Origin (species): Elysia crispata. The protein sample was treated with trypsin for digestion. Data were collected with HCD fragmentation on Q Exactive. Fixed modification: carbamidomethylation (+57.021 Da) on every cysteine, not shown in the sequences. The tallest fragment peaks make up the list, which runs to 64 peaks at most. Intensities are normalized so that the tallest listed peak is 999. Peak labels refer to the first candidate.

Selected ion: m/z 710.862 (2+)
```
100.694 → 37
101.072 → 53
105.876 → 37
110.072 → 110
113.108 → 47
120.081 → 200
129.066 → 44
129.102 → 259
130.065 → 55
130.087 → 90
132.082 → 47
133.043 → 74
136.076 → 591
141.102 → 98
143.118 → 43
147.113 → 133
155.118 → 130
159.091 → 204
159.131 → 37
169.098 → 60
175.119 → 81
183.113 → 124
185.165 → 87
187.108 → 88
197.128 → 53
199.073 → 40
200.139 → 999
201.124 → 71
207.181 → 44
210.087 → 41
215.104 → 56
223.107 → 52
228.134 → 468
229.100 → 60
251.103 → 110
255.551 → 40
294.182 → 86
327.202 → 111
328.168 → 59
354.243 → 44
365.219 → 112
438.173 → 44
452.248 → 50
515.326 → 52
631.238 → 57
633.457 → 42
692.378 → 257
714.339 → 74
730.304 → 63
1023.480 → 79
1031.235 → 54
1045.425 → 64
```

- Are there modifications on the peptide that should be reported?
  None to report.

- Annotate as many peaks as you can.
  120.081: imm(F), 129.102: y1-H2O, 130.087: y1-NH3, 147.113: y1, 200.139: a2, 228.134: b2, 229.100: int PM, 294.182: y2, 327.202: b3, 328.168: int PMV, 365.219: y3, 692.378: y6, 1023.480: y9

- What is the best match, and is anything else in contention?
  NIVATDDPMVAFK
ID confidence: high, 99%

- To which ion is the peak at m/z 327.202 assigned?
  The peak at m/z 327.202 is b3: the first 3 residues (NIV), charge 1+.